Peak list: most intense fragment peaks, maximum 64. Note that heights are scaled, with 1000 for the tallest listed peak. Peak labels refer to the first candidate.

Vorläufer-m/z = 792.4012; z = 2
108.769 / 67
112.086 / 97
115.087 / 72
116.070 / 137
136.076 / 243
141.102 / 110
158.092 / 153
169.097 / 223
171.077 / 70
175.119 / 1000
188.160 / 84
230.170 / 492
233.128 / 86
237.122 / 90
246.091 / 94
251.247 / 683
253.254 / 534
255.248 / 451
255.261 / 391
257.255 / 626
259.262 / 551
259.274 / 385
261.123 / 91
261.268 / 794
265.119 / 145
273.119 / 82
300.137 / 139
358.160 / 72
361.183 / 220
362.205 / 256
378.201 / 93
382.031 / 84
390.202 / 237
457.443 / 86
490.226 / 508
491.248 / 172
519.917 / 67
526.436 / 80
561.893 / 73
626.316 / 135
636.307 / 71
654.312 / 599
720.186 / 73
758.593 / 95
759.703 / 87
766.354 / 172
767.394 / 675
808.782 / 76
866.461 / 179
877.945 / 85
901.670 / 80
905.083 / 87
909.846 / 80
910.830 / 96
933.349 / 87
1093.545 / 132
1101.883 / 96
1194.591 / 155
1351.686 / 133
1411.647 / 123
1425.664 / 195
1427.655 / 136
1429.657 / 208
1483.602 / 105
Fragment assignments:
175.12,y1
361.18,y3
490.23,y4
1093.55,y9
1194.59,y10
390.20,b1
491.25,b2
654.31,b3
767.39,b4
866.46,b5
158.09,y1-17
273.12,y2-17
636.31,b3-18
362.21,a1
626.32,a3
358.16,LDE internal
378.20,TYL internal
112.09,imm. R-17
136.08,imm. Y
230.17,cleaved tag
Candidate peptides:
1. [TMT6plex]-C[Carbamidomethyl]TYLVLDEADR: 0.80
2. [TMT6plex]-C[Carbamidomethyl]TYIVLDEADR: 0.20
Measured neutral mass: 1582.788 Da

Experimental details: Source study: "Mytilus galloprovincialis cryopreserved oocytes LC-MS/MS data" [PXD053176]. The sample material stems from Mytilus galloprovincialis. Digestion was done with trypsin. The measurements were made on LTQ Orbitrap Elite.